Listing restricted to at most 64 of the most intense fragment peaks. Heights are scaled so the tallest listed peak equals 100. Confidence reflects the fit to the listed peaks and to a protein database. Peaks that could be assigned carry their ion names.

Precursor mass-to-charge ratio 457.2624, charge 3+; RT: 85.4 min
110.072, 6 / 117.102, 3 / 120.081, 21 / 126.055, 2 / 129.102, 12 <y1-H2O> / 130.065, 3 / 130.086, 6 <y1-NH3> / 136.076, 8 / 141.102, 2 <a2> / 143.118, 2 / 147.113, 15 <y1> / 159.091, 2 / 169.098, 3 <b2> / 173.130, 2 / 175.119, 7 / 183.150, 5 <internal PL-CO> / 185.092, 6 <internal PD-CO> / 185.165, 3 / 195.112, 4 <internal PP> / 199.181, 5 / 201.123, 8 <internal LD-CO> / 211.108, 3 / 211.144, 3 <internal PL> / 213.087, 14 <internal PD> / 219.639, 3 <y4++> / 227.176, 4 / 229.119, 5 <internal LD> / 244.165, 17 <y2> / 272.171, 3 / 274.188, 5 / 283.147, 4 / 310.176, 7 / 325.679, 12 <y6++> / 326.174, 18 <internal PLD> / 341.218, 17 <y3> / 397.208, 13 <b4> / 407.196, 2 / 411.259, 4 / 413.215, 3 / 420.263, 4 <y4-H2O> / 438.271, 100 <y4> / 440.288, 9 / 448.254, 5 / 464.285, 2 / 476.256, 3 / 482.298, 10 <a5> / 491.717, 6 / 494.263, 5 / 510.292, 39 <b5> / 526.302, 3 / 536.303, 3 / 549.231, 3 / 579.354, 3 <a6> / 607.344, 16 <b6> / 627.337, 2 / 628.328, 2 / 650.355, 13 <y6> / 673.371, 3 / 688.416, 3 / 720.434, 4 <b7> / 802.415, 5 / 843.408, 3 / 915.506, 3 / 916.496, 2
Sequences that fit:
1. APLDIPIPDPPPK: 0.99
Mods: none
Molecular formula: C65H104N14O18
Precursor error: +0.0 ppm
Observed mass: 1368.765 Da
Order not fixed by the main ion series: A1-P2, L3-D4, P8-D9

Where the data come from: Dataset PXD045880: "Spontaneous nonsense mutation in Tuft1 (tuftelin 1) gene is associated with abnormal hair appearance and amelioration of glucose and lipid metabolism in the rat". Sample from Rattus norvegicus. The study asks how a spontaneous nonsense mutation in the Tuft1 gene, found in the BXH6 recombinant inbred rat strain, affects glucose and lipid metabolism. Liver proteomes of four wild-type and four Tuft1 mutant BXH6 rats were compared by label-free DDA proteomics. Sample details: strain: BXH6 recombinant inbred; material: liver; genotype: Tuft1 nonsense mutant. Proteolytic enzyme: trypsin. The measurements used Orbitrap Exploris 480 as the mass spectrometer and HCD for fragmentation.